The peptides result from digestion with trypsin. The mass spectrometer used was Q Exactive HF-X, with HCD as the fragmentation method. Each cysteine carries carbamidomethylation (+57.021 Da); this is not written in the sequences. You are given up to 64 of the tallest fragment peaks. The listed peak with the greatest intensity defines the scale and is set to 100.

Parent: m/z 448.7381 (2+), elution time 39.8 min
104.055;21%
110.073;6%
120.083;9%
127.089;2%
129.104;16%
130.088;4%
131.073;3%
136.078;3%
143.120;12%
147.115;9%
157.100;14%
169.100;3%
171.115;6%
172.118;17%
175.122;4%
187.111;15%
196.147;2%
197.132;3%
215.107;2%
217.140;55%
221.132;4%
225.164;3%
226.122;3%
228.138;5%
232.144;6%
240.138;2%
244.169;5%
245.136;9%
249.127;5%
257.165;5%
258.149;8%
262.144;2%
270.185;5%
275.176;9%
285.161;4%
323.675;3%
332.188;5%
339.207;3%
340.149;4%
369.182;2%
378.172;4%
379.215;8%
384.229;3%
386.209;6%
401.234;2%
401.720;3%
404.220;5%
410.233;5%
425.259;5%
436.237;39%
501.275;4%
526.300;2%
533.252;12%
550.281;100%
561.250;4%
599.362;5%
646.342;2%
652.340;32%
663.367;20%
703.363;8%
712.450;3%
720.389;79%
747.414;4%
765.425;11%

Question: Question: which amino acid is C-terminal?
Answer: K = lysine.

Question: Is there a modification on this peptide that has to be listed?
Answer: Modifications to report: none.

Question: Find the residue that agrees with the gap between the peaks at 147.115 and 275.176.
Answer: A difference of 128.061 is observed; it matches glutamine (Q), residue mass 128.059.

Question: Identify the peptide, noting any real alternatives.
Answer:
  MLTFEQK | 99%

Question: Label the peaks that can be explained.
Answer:
147.115 y1 +K
275.176 y2 +Q
404.220 y3 +E
652.340 y5 +TF
765.425 y6 +L
245.136 b2 +ML
129.104 y1-H2O
130.088 y1-NH3
257.165 y2-H2O
258.149 y2-NH3
386.209 y3-H2O
747.414 y6-H2O
217.140 a2
378.172 int(TFE)
104.055 Imm-M
120.083 Imm-F

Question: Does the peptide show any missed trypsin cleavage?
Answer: Zero.

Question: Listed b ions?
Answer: b2.